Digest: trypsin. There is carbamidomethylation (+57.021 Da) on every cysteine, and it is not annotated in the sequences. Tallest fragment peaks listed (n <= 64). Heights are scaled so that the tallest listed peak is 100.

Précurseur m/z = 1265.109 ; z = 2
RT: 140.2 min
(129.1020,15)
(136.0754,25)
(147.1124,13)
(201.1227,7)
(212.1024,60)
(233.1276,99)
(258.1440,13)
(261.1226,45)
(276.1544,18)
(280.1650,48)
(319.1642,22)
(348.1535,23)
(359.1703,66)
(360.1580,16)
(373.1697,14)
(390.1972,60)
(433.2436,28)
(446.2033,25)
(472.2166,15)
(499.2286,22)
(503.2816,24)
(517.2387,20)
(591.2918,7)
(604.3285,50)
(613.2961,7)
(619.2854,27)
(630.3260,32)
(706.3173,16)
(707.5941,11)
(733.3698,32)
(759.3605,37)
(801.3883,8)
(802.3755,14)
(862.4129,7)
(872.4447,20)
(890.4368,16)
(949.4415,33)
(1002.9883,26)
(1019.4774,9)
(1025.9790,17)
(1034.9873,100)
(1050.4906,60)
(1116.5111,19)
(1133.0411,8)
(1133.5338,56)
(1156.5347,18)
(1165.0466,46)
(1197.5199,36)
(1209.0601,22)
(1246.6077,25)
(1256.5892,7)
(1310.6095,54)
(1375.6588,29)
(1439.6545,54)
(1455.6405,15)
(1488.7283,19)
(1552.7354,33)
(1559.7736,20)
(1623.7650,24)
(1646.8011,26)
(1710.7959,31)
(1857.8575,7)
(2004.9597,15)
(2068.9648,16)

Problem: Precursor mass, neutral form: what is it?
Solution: The neutral mass is 2528.203 Da, from (m/z − 1.00728) × 2.

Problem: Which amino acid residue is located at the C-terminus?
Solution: It is lysine (K).

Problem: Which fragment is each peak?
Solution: 147.1124 [y_1+ +K] | 276.1544 [y_2+ +E] | 390.1972 [y_3+ +N] | 503.2816 [y_4+ +L] | 604.3285 [y_5+ +T] | 733.3698 [y_6+ +E] | 862.4129 [y_7+ +E] | 949.4415 [y_8+ +S] | 1050.4906 [y_9+ +T] | 1197.5199 [y_10+ +M[+15.9949]] | 1310.6095 [y_11+ +L] | 1439.6545 [y_12+ +E] | 1552.7354 [y_13+ +L] | 1623.7650 [y_14+ +A] | 1710.7959 [y_15+ +S] | 1857.8575 [y_16+ +F] | 2068.9648 [y_18+ +PN] | 1034.9873 [y_18++] | 1116.5111 [y_19++ +Y] | 1165.0466 [y_20++ +P] | 201.1227 [b_2+ +IS] | 129.1020 [y_1-H2O+] | 258.1440 [y_2-H2O+] | 373.1697 [y_3-NH3+] | 1133.5338 [y_10-CH4SO+] | 1246.6077 [y_11-CH4SO+] | 1375.6588 [y_12-CH4SO+] | 1488.7283 [y_13-CH4SO+] | 1559.7736 [y_14-CH4SO+] | 1646.8011 [y_15-CH4SO+] | 2004.9597 [y_18-CH4SO+] | 1002.9883 [y_18-CH4SO++] | 1025.9790 [y_18-H2O++] | 1133.0411 [y_20-CH4SO++] | 1156.5347 [y_20-NH3++] | 280.1650 [b_3-H2O+] | 801.3883 [b_7-H2O+] | 802.3755 [b_7-NH3+] | 1256.5892 [p-NH3++] | 212.1024 [int(PN)] | 233.1276 [int(PY-CO)] | 261.1226 [int(PY)] | 348.1535 [int(SPY)] | 359.1703 [int(PNF)] | 446.2033 [int(PNFS)] | 472.2166 [int(PYPN)] | 517.2387 [int(PNFSA)] | 619.2854 [int(PYPNF)] | 630.3260 [int(PNFSAL)] | 706.3173 [int(PYPNFS)] | 136.0754 [imm. Y]

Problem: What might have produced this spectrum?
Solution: ISPYPNFSALELM[+15.9949]TSEETLNEK (secure)

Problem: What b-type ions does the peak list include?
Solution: b2.

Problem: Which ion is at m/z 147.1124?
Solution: The peak at m/z 147.1124 is the ion y_1+, which here means the last residue (K), charge 1+.

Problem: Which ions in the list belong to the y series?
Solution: y1, y2, y3, y4, y5, y6, y7, y8, y9, y10, y11, y12, y13, y14, y15, y16, y18, y19 and y20.

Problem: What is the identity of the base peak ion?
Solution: Identity of m/z 1034.9873: y_18++ - the last 18 residues (PNFSALELMTSEETLNEK), charge 2+.